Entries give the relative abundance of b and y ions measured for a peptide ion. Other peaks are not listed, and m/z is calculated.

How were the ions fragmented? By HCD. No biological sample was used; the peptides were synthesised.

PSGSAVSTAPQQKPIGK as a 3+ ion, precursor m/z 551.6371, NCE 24
147.113 7 y1
185.092 22 b2
204.134 11 y2
242.114 6 b3
329.146 5 b4
400.183 10 b5
414.271 14 y4
448.272 100 y8^2+
483.790 15 y9^2+
499.251 18 b6
534.314 4 y10^2+
542.366 3 y5
577.830 25 y11^2+
586.283 5 b7
627.364 19 y12^2+
662.883 19 y13^2+
670.425 5 y6
687.331 9 b8
706.399 7 y14^2+
734.910 64 y15^2+
758.368 10 b9
778.426 94 y16^2+
895.536 53 y8
966.573 3 y9
1154.653 3 y11

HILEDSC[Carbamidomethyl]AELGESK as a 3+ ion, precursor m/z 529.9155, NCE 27
147.113 11 y1
234.145 36 y2
247.142 2 b4^2+
251.150 16 b2
267.150 3 y5^2+
304.656 7 b5^2+
331.671 1 y6^2+
348.172 20 b6^2+
363.187 6 y3
364.234 14 b3
367.190 4 y7^2+
420.209 87 y4
428.187 4 b7^2+
447.205 15 y8^2+
463.705 5 b8^2+
490.721 2 y9^2+
493.277 22 b4
528.227 7 b9^2+
533.293 88 y5
608.304 53 b5
613.280 1 b11^2+
662.336 84 y6
695.336 41 b6
733.373 100 y7
855.367 26 b7
893.403 16 y8
926.404 17 b8
980.435 2 y9
1055.446 23 b9

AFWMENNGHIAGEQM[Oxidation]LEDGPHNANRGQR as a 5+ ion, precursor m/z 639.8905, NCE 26
175.119 10 y1
219.113 52 b2
303.178 2 y2
318.166 3 y8^3+
350.516 3 y9^3+
351.194 3 y6^2+
369.524 24 y10^3+
405.192 29 b3
407.866 6 y11^3+
450.880 6 y12^3+
488.575 8 y13^3+
525.271 13 y9^2+
537.587 10 y14^3+
553.782 100 y10^2+
580.273 17 y15^3+
611.295 82 y11^2+
642.294 12 y17^3+
665.275 12 b5
665.973 10 y18^3+
675.817 96 y12^2+
703.668 7 y19^3+
732.359 76 y13^2+
768.361 10 y21^3+
793.346 7 b14^2+
805.876 27 y14^2+
806.376 27 y22^3+
844.390 16 y23^3+
869.906 5 y15^2+
887.404 41 y24^3+
931.084 24 y25^3+
962.938 11 y17^2+
998.456 12 y18^2+

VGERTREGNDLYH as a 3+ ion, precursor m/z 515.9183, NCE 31
156.077 88 y1
157.097 1 b2
319.140 8 y2
350.198 2 b6^2+
414.720 1 b7^2+
432.224 4 y3
442.241 1 b4
500.252 1 b9^2+
552.757 1 y9^2+
557.765 78 b10^2+
614.307 42 b11^2+
695.839 100 b12^2+
718.315 1 y6
723.840 1 y12^2+

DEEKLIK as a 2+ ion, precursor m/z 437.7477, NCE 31
147.113 100 y1
245.077 39 b2
260.197 22 y2
315.713 5 y5^2+
373.281 21 y3
374.119 12 b3
380.234 39 y6^2+
501.376 19 y4
502.214 16 b4
615.298 43 b5
630.419 56 y5
728.383 17 b6
759.461 25 y6

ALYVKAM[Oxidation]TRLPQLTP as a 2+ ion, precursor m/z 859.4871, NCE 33
116.071 18 y1
185.128 29 b2
217.118 21 y2
348.192 100 b3
447.260 17 b4
525.792 2 b9^2+
555.314 6 y5
575.355 3 b5
582.334 4 b10^2+
630.860 2 b11^2+
636.361 7 y11^2+
646.392 14 b6
668.398 2 y6
685.895 4 y12^2+
694.890 20 b12^2+
751.432 19 b13^2+
767.427 4 y13^2+
801.955 23 b14^2+
823.969 1 y14^2+
824.499 9 y7
894.475 1 b8
925.547 11 y8
1050.576 7 b9
1072.582 11 y9
1143.619 31 y10
1163.661 12 b10
1271.714 24 y11
1370.782 7 y12
1388.772 2 b12
1501.856 3 b13
1533.846 2 y13

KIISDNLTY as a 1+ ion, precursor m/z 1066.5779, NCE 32
242.186 13 b2
283.129 11 y2
355.270 50 b3
442.302 18 b4
557.329 82 b5
671.372 45 b6
784.456 100 b7
825.399 9 y7
885.504 52 b8

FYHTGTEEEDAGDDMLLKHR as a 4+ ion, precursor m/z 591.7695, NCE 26
175.119 8 y1
312.178 11 y2
385.869 7 y10^3+
399.244 4 y6^2+
418.682 6 b7^2+
440.273 7 y3
448.198 5 b3
456.758 9 y7^2+
483.204 13 b8^2+
514.271 8 y8^2+
542.782 84 y9^2+
547.725 13 b9^2+
553.357 9 y4
578.301 61 y10^2+
605.238 17 b10^2+
606.267 2 b5
635.814 100 y11^2+
685.313 2 y18^3+
700.335 46 y12^2+
707.315 10 b6
764.857 16 y13^2+
797.481 2 y6
836.357 18 b7
965.400 20 b8
1094.443 3 b9

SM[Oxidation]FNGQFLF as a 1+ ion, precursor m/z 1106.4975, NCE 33
235.075 100 b2
382.143 43 b3
496.186 16 b4
553.208 48 b5
828.334 12 b7

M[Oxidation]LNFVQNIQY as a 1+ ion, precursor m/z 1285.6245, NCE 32
261.127 97 b2
310.140 11 y2
375.170 92 b3
522.238 100 b4
621.307 32 b5
749.365 17 b6
863.408 18 b7
976.492 13 b8

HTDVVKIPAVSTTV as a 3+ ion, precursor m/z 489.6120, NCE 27
110.071 16 imm H
118.086 95 y1
219.134 81 y2
239.114 25 b2
320.182 8 y3
354.141 11 b3
397.232 27 b7^2+
453.209 13 b4
481.277 100 b9^2+
530.811 71 b10^2+
552.278 47 b5
574.327 26 b11^2+
624.851 28 b12^2+
675.375 17 b13^2+
680.373 21 b6
793.457 11 b7

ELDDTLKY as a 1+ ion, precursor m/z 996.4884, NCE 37
182.081 6 y1
243.134 50 b2
310.176 100 y2
358.161 16 b3
423.260 7 y3
473.188 23 b4
524.308 6 y4
574.235 29 b5